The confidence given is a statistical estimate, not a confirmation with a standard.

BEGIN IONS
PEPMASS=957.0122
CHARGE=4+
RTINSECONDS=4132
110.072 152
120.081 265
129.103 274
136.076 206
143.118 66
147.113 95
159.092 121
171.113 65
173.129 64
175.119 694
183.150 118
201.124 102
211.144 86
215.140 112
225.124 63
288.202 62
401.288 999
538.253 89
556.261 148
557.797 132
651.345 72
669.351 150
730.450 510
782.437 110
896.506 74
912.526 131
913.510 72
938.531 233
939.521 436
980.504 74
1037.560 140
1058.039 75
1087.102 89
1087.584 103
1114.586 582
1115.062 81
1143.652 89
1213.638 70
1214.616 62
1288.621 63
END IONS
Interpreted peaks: 175.119 = y1 +R | 1114.586 = y10 | 557.797 = y10++ | 1213.638 = y11 +V | 201.124 = b2 +SL | 1058.039 = b20++ | 173.129 = a2
Candidate peptides:
1) SLEMMLTSKPVKGEEAVNLGLVDAVVPSNQLLDTAR (0.60)
Measured neutral mass: 3824.020 Da

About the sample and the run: Digested with trypsin. Spectra were acquired by HCD fragmentation.